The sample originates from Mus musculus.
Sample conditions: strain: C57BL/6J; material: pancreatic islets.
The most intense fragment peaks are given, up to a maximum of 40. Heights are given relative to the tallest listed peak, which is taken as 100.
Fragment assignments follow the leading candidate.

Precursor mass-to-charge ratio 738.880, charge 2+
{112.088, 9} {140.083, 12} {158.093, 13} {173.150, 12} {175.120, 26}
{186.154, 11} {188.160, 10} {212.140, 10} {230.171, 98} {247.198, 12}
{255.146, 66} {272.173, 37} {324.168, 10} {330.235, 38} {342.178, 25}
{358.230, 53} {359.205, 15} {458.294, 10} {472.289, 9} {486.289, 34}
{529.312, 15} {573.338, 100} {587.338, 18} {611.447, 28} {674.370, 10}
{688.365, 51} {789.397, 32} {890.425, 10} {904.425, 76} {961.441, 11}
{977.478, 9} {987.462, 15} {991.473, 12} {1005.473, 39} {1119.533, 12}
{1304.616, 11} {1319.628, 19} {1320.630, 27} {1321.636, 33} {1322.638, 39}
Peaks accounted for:
b3 573.338
whole tag 230.171
y5 904.425
b4 688.365
y6 1005.473
b5 789.397
b1 359.205
y6-H2O 987.462
b2 472.289
Proposed peptide: [TMT6plex]-ELTDTMT[Phospho]K[TMT6plex]
Assignment confidence: 60%
Close rivals: [TMT6plex]-ELTDT[Phospho]MTK[TMT6plex] (prob. 30%)